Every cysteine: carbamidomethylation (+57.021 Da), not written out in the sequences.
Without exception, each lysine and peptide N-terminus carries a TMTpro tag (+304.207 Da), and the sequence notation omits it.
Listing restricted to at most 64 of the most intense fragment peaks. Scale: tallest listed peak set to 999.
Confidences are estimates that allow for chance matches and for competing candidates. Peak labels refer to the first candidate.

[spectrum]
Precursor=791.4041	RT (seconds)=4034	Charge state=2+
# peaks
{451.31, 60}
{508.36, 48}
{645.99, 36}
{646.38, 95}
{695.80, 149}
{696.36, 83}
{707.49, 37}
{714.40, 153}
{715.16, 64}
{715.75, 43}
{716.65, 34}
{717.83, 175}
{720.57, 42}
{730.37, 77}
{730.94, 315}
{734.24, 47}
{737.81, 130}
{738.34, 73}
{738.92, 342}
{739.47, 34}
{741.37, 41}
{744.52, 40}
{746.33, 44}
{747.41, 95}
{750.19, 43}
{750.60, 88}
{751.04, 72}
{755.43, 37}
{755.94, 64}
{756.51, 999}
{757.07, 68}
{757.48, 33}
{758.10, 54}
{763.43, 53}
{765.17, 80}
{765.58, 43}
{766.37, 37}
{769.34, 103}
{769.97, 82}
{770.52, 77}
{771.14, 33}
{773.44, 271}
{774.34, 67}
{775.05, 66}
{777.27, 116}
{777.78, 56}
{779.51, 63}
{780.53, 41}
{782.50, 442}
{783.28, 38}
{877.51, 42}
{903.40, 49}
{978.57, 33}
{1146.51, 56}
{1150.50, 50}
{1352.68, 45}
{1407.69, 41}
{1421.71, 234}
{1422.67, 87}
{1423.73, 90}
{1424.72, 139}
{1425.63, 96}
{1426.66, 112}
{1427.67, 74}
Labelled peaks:
ion	m/z
y5+	646.38
y7+	903.40
y9+	1146.51
b7+	1150.50
b9+	1407.69
prec-H2O++	782.50
Rank 1: MNEEQLTWAR
Certainty: 99%
Mods: only the fixed ones | Elemental formula: C62[13C]7H109N17[15N]2O21S | Calculated monoisotopic mass: 1580.7942 Da | Error: -0.3 ppm | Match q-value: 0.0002 | From protein: histidine kinase (KY5_8075c, A0A291QNJ8) | Location: 296-305 | Measured neutral mass: 1580.794 Da

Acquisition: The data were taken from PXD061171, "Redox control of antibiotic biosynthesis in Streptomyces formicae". The material is from Streptomyces formicae. Recorded for this sample: material: whole-cell biomass; medium: SFM agar; time: 5 days growth. Proteins were proteolysed with trypsin. The instrument in this experiment was Orbitrap Eclipse; ions were fragmented by CID. Fragment tolerance: 0.5 m/z.